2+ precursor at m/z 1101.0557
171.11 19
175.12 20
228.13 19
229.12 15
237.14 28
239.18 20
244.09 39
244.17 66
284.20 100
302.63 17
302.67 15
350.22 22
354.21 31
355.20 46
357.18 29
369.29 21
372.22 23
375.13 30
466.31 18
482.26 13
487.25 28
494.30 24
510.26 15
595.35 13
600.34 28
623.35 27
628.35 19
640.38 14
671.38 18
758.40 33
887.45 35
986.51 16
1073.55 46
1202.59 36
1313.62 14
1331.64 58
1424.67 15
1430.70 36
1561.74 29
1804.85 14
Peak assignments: 171.11 b2; 228.13 int. IN; 229.12 int. VE; 244.09 int. NE; 244.17 y2; 284.20 b3; 354.21 y3-H2O; 355.20 y3-NH3; 357.18 int. INE; 372.22 y3; 375.13 int. NEM; 487.25 y4; 494.30 b5-NH3; 600.34 y5; 623.35 b6-NH3; 640.38 b6; 671.38 y6; 758.40 y7; 887.45 y8; 986.51 y9; 1073.55 y10; 1202.59 y11; 1313.62 y12-H2O; 1331.64 y12; 1430.70 y13; 1561.74 y14; 1804.85 y16
Putative peptide: LGLINEMVEESVESALDQPK
Match probability: 99%
PTMs: none
Chemical formula: C94H157N23O35S
Matched intensity: 79%
Bonds covered: 16 of 19
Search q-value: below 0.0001
Source protein: Hypothetical transcript (A0A087W213)
Residues the ladder does not order: L1-G2, N5-E6, P19-K20

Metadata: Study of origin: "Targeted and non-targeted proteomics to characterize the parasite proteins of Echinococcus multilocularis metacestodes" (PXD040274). Sample organism: Echinococcus multilocularis. Sample conditions: material: metacestode vesicle tissue; method: nanoLC C18, Q Exactive, data-dependent label-free. Proteolysis was carried out with trypsin. The technique used to fragment the peptides was HCD.